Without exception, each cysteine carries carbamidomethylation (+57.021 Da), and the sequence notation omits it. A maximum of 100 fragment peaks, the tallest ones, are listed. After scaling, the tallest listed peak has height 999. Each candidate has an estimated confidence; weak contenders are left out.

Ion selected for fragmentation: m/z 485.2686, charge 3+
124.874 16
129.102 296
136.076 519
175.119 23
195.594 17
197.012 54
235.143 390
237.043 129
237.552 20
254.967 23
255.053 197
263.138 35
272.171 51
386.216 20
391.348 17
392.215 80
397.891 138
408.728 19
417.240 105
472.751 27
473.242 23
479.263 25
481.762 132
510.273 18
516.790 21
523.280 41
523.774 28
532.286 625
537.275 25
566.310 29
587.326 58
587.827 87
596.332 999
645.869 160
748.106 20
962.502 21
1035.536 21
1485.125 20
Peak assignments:
m/z 596.33: y10++
m/z 532.29: y9++
m/z 136.08: immonium Y
m/z 235.14: a2+
m/z 645.87: y11++
m/z 397.89: y10+++
m/z 481.76: y8++
m/z 417.24: y7++
m/z 587.33: y10-H2O++
m/z 272.17: y2+
m/z 523.28: y9-H2O++
m/z 263.14: b2+
m/z 523.77: y9-NH3++
m/z 472.75: y8-H2O++
m/z 479.26: p-H2O+++
m/z 175.12: y1+
m/z 408.73: y7-NH3++
Shortlist:
#1 YVKTEGYGKRPR, probability 0.99
Modified residues: none
Precursor error: +0.2 ppm
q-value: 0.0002
Order taken from the database: G6-R10

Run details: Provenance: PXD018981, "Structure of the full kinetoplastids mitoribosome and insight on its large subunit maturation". Species in the dataset: Leishmania tarentolae and Trypanosoma cruzi cruzi. Cleaved with trypsin. MS/MS acquired on Q Exactive.